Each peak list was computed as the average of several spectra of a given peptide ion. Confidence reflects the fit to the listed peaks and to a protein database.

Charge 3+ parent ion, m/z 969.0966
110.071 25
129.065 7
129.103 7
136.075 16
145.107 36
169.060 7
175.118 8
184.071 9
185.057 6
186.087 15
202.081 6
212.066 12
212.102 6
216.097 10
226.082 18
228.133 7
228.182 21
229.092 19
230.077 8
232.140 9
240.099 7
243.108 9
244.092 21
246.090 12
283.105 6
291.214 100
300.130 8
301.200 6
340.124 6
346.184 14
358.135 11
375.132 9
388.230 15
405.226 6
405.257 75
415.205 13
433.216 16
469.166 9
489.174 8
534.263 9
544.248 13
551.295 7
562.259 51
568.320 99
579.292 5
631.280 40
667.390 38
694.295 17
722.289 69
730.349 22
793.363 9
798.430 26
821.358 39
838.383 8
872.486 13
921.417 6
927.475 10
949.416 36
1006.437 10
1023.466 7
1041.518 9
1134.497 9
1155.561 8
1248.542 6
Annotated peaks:
y1	291.214
y2	405.257
y3	568.320
y4	667.390
y5	798.430
y6	927.475
y7	1041.518
y8	1155.561
b1	232.140
b2	346.184
b3	433.216
b4	562.259
b5	722.289
b6	821.358
b7	949.416
b8	1006.437
b9	1134.497
b10	1248.542
y2-17	388.230
y3-17	551.295
b3-18	415.205
b4-18	544.248
a4	534.263
a5	694.295
a6	793.363
a7	921.417
int NS-18	184.071
int QG	186.087
int NS	202.081
int NE-28	216.097
int NE-18	226.082
int VQ	228.133
int NN	229.092
int QN	243.108
int NE	244.092
int NM	246.090
int GQN	300.130
int NNE-18	340.124
int NNE	358.135
int MNE	375.132
int NMNE	489.174
imm. Y	136.075
tag ion	145.107
Plausible peptides:
* [iTRAQ4plex]-SNSEC[Carbamidomethyl]VQGQNMNEQNNEMVYNK[iTRAQ4plex], high
Mods: an iTRAQ 4-plex tag on the N-terminus, carbamidomethylation on C5 and an iTRAQ 4-plex tag on K22; Elemental formula: C110[13C]6H185N35[15N]2O44S3; Calculated monoisotopic mass: 2904.2680 Da; Order taken from the database: M11-Q14

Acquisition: Biological source: Plasmodium falciparum. Fragmentation mode: HCD.